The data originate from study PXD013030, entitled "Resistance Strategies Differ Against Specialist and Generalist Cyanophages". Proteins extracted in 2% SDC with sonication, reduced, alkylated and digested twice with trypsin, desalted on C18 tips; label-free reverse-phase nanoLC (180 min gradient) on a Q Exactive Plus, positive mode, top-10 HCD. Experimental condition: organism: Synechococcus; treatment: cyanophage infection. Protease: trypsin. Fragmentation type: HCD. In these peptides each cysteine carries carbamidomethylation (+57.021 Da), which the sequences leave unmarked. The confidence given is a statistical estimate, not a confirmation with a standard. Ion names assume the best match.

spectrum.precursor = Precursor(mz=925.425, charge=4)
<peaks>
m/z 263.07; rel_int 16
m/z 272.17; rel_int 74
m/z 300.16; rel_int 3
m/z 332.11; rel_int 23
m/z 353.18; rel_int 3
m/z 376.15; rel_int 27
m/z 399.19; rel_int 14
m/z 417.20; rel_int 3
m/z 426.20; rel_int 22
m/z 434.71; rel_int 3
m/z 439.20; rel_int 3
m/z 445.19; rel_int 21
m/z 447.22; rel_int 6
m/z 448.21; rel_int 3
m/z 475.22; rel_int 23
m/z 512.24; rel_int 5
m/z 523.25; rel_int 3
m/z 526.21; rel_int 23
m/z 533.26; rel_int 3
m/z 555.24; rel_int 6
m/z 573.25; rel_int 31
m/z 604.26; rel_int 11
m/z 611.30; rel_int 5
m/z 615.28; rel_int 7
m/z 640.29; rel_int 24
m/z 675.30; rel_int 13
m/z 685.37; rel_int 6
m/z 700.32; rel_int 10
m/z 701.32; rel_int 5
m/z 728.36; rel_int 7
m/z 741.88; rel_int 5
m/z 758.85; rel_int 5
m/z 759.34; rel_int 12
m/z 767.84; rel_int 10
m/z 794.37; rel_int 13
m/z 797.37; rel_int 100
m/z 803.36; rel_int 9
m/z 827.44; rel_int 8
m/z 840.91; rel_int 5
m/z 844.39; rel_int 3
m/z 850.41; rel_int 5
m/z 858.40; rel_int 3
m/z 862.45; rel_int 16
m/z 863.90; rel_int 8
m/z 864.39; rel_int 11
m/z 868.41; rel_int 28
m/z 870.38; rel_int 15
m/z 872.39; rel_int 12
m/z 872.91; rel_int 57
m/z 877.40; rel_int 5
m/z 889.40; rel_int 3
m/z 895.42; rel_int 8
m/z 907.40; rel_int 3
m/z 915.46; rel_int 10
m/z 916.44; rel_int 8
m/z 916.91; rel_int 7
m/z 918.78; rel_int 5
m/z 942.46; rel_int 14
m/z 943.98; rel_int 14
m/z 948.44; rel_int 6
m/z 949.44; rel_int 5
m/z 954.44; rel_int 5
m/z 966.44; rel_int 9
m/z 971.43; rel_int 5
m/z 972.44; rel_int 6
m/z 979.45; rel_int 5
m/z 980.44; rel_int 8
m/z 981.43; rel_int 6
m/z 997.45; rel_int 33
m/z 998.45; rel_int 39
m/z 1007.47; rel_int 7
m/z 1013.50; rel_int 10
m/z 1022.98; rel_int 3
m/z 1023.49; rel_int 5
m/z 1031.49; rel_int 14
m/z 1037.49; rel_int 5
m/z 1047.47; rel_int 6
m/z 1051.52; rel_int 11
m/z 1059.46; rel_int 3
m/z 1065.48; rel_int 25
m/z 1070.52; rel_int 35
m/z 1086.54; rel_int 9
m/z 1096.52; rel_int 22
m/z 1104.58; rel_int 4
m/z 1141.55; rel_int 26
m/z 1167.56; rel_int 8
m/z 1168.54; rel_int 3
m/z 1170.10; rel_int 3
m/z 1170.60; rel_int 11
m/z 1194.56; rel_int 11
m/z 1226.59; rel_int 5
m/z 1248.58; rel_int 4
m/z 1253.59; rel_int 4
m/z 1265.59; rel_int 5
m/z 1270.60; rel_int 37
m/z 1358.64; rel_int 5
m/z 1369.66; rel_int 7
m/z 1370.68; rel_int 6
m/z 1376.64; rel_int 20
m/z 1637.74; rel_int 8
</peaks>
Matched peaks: 272.17 y(2), 700.32 y(6), 797.37 y(7), 399.19 y(7)++, 868.41 y(8), 434.71 y(8)++, 997.45 y(9), 1096.52 y(10), 1167.56 y(11), 1031.49 y(20)++, 332.11 b(3), 445.19 b(4), 573.25 b(5), 870.38 b(8), 998.45 b(9), 850.41 y(8)-H2O, 426.20 y(8)-NH3++, 979.45 y(9)-H2O, 1022.98 y(20)-NH3++, 555.24 b(5)-H2O, 417.20 a(4), 300.16 internal PTT, 512.24 internal PPTTD, 523.25 internal PAEQP, 526.21 internal PPESD, 640.29 internal PPTTDQ, 1023.49 y(20)-NH3++ 13C
Candidates:
1. SDELQPAEQPPTTDQPPVADEANTAVEAPPESDPR, probability 90%
Modifications: none; Molecular formula: C155H240N42O63; Monoisotopic mass: 3697.6867 Da; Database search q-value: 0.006